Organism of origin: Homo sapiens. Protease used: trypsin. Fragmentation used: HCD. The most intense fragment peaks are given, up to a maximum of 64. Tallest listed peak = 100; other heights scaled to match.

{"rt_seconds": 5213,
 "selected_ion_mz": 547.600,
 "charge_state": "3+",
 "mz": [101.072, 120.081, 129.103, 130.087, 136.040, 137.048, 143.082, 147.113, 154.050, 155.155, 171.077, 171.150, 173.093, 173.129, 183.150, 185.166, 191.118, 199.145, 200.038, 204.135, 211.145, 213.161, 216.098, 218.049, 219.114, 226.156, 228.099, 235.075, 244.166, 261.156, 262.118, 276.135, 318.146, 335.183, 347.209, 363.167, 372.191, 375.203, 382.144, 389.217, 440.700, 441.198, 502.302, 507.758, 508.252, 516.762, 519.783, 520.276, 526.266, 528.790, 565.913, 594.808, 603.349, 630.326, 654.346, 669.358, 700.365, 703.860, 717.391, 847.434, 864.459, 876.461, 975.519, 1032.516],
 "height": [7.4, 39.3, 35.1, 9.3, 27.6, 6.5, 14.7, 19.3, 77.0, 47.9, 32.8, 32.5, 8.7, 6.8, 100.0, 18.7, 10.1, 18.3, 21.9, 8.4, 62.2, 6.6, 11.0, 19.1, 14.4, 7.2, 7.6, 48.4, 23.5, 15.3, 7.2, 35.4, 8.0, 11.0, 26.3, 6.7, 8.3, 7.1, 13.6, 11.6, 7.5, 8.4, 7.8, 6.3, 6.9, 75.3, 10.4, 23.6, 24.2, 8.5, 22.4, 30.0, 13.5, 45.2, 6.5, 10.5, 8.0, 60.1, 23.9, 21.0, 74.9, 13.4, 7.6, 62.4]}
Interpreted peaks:
y1 +K: 147.113
y2 +P: 244.166
y9: 1032.516
y9^2+: 516.762
y11^2+ +GV: 594.808
y12^2+ +A: 630.326
y13^2+ +F: 703.860
b2 +SM[Oxidation]: 235.075
b3 +F: 382.144
y1-H2O: 129.103
y1-NH3: 130.087
y2-H2O: 226.156
y9-H2O^2+: 507.758
y9-NH3^2+: 508.252
b2-CH4SO: 171.077
b3-CH4SO: 318.146
prec-CH4SO^3+: 526.266
FAG internal: 276.135
FAGV internal: 375.203
Imm-F: 120.081
Call: SM[Oxidation]FAGVPTMRESSPK - 90%
PTMs: oxidation on M2
Formula: C69H113N19O23S2
Theoretical neutral mass: 1639.7698 Da
Intensity explained: 40%
Protein match: Surfeit locus protein 4 (SURF4, O15260)
Position in protein: 140-154
Organism: Homo sapiens